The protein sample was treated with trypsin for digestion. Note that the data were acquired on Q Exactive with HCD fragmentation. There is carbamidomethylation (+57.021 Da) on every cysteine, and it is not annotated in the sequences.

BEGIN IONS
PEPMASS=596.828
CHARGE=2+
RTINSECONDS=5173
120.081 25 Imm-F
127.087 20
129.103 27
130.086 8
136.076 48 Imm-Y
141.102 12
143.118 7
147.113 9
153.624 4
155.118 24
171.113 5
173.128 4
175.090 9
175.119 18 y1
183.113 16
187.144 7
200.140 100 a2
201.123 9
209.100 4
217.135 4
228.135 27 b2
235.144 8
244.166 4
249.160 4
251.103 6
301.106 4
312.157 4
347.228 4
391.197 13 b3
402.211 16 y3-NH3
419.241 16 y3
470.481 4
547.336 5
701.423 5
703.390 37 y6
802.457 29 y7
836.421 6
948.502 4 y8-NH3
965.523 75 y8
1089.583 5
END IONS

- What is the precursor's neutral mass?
  1191.641 Da, found by subtracting 1.00728 from the m/z and multiplying the difference by 2.

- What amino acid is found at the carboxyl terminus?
  Arginine [R].

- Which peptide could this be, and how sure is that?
  NIYVGNLPFR
Certainty: firm, 98%